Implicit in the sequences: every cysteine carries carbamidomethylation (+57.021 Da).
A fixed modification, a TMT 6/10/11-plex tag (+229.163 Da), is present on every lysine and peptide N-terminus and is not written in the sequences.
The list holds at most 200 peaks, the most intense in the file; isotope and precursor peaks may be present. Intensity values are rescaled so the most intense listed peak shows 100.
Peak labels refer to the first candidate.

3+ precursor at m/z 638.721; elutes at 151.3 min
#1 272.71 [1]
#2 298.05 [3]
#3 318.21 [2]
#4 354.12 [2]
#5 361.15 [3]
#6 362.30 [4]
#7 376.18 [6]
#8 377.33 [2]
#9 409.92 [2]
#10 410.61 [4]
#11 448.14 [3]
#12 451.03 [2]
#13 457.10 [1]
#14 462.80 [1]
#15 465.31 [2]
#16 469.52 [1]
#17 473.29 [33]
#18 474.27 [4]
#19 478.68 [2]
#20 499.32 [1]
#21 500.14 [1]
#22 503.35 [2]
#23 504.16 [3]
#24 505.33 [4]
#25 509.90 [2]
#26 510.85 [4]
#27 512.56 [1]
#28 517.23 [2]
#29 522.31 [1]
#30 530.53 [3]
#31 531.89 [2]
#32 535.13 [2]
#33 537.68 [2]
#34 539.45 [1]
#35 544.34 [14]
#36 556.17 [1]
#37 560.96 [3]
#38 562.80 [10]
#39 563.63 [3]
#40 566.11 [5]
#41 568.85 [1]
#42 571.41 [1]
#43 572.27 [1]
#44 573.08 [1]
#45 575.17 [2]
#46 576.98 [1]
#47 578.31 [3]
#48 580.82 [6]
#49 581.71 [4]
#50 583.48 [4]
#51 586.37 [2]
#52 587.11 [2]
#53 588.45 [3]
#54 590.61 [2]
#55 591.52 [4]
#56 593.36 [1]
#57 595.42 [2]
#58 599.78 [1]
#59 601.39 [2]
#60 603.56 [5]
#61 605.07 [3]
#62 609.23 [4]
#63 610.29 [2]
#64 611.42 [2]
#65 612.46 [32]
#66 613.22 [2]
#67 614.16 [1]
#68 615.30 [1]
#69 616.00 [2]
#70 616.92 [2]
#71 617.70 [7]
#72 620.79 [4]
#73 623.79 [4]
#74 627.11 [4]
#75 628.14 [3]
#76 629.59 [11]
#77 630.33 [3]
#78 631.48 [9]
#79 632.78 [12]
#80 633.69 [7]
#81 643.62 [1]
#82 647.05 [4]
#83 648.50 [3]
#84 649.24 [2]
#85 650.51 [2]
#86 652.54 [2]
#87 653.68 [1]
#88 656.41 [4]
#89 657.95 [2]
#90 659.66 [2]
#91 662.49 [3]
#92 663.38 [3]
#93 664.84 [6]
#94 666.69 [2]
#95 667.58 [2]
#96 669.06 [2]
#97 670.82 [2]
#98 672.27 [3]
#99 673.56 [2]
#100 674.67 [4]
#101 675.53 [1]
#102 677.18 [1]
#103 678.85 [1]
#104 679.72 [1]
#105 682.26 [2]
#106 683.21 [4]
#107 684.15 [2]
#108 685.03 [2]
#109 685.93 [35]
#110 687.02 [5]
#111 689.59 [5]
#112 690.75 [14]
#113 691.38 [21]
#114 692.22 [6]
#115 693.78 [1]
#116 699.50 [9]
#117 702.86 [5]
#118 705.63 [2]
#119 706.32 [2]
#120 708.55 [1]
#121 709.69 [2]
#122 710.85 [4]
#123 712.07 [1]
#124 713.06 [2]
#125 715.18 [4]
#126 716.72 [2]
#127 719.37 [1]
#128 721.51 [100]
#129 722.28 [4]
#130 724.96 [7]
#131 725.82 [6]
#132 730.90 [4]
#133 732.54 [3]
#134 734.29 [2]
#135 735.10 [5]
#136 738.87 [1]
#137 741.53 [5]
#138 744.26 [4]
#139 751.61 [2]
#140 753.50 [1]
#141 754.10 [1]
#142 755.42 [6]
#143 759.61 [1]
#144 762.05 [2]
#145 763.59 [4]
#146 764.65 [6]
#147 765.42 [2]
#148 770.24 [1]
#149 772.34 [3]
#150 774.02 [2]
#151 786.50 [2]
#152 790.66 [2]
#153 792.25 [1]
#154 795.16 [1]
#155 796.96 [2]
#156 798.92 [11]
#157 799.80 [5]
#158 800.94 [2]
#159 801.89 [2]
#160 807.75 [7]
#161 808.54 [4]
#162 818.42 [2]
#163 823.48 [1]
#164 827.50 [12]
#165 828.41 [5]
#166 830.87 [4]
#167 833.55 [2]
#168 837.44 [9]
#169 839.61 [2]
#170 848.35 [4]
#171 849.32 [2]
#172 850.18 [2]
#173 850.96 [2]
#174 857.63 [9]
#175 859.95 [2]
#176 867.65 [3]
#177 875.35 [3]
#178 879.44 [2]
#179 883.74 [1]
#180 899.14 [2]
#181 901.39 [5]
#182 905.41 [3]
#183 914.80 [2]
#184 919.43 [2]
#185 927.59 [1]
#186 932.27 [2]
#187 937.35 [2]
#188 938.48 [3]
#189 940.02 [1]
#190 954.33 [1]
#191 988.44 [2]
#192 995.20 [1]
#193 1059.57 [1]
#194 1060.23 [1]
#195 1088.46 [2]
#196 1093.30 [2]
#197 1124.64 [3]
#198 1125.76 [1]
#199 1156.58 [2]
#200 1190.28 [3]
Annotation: [(376.18, "y1 +K"), (544.34, "y3 +AP"), (691.38, "y4 +F"), (586.37, "b4"), (699.50, "b5 +I"), (827.50, "b6 +Q"), (1124.64, "b9 +PAE"), (562.80, "b9(2+)"), (612.46, "b10(2+) +V"), (685.93, "b11(2+) +F"), (473.29, "y2 or b3"), (721.51, "b12(2+) or y11(2+)"), (632.78, "p-H2O(3+)"), (377.33, "y1 M+1"), (692.22, "y4 M+1"), (828.41, "b6 M+1"), (1125.76, "b9 M+1")]
Rank 1: VSGLIQPAEVFAPK [99%]
Modifications: only the fixed ones
Chemical formula: C84[13C]8H150N18[15N]2O23
Monoisotopic mass: 1913.1392 Da
Backbone bonds with an ion: 7 of 13
Organism: Homo sapiens
Precursor neutral mass: 1913.141 Da
Order not fixed by the main ion series: V1-L4, P7-E9, A12-P13

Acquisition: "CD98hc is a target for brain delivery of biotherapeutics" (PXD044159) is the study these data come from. The sample was prepared from Homo sapiens. Enzyme used for proteolysis: trypsin. Fragmentation was carried out by CID, with Orbitrap Fusion as the instrument. Fragment tolerance: 0.5 m/z.